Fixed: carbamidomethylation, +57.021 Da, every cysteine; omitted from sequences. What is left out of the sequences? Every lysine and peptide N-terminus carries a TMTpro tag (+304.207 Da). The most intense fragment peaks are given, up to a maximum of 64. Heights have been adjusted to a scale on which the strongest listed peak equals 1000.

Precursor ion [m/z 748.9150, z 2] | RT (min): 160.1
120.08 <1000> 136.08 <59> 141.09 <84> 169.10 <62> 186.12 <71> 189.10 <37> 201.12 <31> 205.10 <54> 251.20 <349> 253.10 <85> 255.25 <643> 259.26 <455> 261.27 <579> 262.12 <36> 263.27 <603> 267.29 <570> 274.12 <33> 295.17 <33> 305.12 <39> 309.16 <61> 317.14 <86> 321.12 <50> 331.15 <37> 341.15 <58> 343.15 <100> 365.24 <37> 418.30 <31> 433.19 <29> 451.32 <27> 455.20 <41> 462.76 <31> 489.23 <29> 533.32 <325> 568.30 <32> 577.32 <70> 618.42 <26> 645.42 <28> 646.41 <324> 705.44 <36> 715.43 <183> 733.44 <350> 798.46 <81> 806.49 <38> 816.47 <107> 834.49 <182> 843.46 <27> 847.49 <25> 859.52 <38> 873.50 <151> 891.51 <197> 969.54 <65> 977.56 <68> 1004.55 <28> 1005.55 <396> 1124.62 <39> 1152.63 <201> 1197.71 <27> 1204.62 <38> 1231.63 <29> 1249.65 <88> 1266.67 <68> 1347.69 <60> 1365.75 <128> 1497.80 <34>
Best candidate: LDLSTGNFNVL (prob. 0.99)
PTMs: only the fixed ones; Elemental formula: C61[13C]7H110N14[15N]2O21; Theoretical neutral mass: 1495.8207 Da; Mass error: -3.5 ppm; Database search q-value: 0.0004; Observed mass: 1495.815 Da; Specificity: one end was not made by the enzyme; Residues the ladder does not order: none
Peak annotations:
120.08 <1000> [immonium F] 136.08 <59> [unknown] 141.09 <84> [unknown] 169.10 <62> [unknown] 186.12 <71> [unknown] 189.10 <37> [unknown] 201.12 <31> [internal-LS] 205.10 <54> [unknown] 251.20 <349> [unknown] 253.10 <85> [unknown] 255.25 <643> [unknown] 259.26 <455> [unknown] 261.27 <579> [unknown] 262.12 <36> [internal-NF] 263.27 <603> [unknown] 267.29 <570> [unknown] 274.12 <33> [unknown] 295.17 <33> [unknown] 305.12 <39> [unknown] 309.16 <61> [unknown] 317.14 <86> [unknown] 321.12 <50> [unknown] 331.15 <37> [unknown] 341.15 <58> [unknown] 343.15 <100> [unknown] 365.24 <37> [unknown] 418.30 <31> [b1] 433.19 <29> [unknown] 451.32 <27> [unknown] 455.20 <41> [unknown] 462.76 <31> [unknown] 489.23 <29> [unknown] 533.32 <325> [b2] 568.30 <32> [unknown] 577.32 <70> [unknown] 618.42 <26> [a3] 645.42 <28> [unknown] 646.41 <324> [b3] 705.44 <36> [unknown] 715.43 <183> [b4-H2O] 733.44 <350> [b4] 798.46 <81> [unknown] 806.49 <38> [a5] 816.47 <107> [b5-H2O] 834.49 <182> [b5] 843.46 <27> [unknown] 847.49 <25> [unknown] 859.52 <38> [unknown] 873.50 <151> [b6-H2O] 891.51 <197> [b6] 969.54 <65> [unknown] 977.56 <68> [a7] 1004.55 <28> [unknown] 1005.55 <396> [b7] 1124.62 <39> [a8] 1152.63 <201> [b8] 1197.71 <27> [unknown] 1204.62 <38> [unknown] 1231.63 <29> [unknown] 1249.65 <88> [b9-NH3] 1266.67 <68> [b9] 1347.69 <60> [unknown] 1365.75 <128> [b10] 1497.80 <34> [unknown]

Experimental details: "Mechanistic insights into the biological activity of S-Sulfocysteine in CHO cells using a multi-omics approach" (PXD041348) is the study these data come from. The sample was sourced from Cricetulus griseus. Proteins were digested with trypsin. Instrument = timsTOF Pro.